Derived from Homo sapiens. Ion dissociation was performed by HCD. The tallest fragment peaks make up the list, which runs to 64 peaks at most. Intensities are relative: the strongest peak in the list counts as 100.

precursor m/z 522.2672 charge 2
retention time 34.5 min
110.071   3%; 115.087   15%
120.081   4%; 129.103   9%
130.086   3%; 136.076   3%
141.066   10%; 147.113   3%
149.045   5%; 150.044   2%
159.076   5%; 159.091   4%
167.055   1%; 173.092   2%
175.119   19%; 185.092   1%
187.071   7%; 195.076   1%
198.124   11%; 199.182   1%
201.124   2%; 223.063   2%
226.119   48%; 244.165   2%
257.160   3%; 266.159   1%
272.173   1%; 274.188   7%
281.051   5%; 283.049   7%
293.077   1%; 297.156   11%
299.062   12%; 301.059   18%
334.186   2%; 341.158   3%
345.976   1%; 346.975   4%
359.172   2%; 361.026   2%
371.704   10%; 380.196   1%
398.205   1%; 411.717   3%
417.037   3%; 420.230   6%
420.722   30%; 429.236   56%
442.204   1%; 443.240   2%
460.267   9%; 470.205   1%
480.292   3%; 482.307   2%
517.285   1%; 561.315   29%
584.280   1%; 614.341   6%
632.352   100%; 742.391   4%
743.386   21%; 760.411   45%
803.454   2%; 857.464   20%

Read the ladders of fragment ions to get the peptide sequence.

The precursor ion at m/z 522.2672 carries charge 2+, so its neutral mass is 1042.520 Da.

The y-ion series, read from the C-terminus, with a start of 19.018 (water plus a proton):
y1 175.119: +156.101 = R
y2 274.188: +99.069 = V
y3 460.267: +186.079 = W
y4 561.315: +101.048 = T
y5 632.352: +71.037 = A
y6 760.411: +128.059 = Q
y7 857.464: +97.053 = P
Difference between MH+ and the last y ion: 186.06 = tentatively W, or A + D, or E + G, order unknown

That gives [186.06]PQATWVR; these steps do not settle the rest.

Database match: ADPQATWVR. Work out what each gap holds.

AD weighs 186.064, for the gap of 186.06.
Calculated mass 1042.520 Da; observed 1042.520 Da.

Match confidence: 99%
Fragment annotation: 159.076: a2; 159.091: imm. W; 173.092: int(AT); 175.119: y1; 187.071: b2; 198.124: int(PQ-CO); 226.119: int(PQ); 257.160: y2-NH3; 274.188: y2; 297.156: int(PQA); 359.172: int(ATW); 371.704: y6-H2O^2+; 398.205: int(PQAT); 420.230: y7-H2O^2+; 420.722: y7-NH3^2+; 429.236: y7^2+; 443.240: y3-NH3; 460.267: y3; 561.315: y4; 584.280: int(PQATW); 614.341: y5-H2O; 632.352: y5; 743.386: y6-NH3; 760.411: y6; 857.464: y7